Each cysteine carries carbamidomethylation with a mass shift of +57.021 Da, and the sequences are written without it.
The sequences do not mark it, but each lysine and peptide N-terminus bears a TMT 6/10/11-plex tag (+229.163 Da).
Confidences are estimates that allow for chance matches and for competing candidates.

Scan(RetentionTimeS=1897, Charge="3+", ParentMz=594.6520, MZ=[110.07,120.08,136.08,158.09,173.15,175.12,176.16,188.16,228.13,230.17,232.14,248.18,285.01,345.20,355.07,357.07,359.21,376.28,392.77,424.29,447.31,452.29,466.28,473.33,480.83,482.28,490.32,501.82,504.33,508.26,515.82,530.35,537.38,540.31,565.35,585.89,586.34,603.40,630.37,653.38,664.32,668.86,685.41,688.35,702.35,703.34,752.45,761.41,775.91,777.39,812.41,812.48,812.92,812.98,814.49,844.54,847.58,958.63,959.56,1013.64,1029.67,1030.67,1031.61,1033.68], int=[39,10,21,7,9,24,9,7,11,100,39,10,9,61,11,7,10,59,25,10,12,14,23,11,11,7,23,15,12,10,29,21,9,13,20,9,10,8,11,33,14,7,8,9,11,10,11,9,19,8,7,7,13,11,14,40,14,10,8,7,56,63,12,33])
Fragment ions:
* 175.12 = y1+ +R
* 232.14 = y2+ +G
* 703.34 = y7+
* 508.26 = b2+ +YD
* 540.31 = b5++ +VKD
* 668.86 = b8++ +GEA
* 775.91 = b10++ +VD
* 158.09 = y1-NH3+
* 136.08 = imm Y
* 230.17 = tag ion
Peptide: YDVKDGEAVDGR, 0.90
Calculated mass: 1780.9361 Da; Matched intensity: 21%; Cleavages seen: 5 of 11; Taxon: Mus musculus; Neutral mass: 1780.934 Da; Residues whose order the peaks leave open: Y1-D2, V3-D5, G6-A8, V9-D10

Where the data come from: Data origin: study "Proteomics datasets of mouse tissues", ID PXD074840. Species of origin: Mus musculus. Recorded for this sample: strain: C57BL/6N; sex: male and female mixed in TMT set. Proteins were cut into peptides with trypsin. MS/MS on Orbitrap Exploris 240, fragmentation by HCD.